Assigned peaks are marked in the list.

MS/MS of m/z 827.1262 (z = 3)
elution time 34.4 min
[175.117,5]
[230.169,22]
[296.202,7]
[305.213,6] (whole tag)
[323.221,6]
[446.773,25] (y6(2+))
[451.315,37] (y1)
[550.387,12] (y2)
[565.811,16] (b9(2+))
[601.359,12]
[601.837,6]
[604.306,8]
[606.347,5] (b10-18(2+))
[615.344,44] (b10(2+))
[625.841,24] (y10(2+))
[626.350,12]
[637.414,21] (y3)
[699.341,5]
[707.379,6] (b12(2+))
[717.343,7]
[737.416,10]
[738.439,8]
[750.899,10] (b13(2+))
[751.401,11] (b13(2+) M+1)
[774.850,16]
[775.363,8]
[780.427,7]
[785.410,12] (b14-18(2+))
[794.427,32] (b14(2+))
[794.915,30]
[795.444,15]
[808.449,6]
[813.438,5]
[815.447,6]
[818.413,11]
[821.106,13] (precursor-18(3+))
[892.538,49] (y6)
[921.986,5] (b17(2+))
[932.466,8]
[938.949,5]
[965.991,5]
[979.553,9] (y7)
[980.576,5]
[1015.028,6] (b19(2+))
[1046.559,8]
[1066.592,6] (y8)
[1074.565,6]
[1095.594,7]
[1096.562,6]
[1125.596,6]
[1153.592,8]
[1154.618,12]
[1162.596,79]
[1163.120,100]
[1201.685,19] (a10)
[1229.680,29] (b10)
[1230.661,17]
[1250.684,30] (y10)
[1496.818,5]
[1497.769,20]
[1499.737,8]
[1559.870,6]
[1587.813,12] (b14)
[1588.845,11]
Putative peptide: (+304.21)-TQGR(+14.02)GGPASVPSSSPGTSVK(+304.21) 0.35
Observed mass: 2478.357 Da

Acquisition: Organisms in this study: Homo sapiens and Bos taurus. Sample details: strain: Expi293; material: cell line tryptic peptides; treatment: Tris quench. Digest: trypsin. The mass spectrometer used was Orbitrap Ascend, with HCD as the fragmentation method.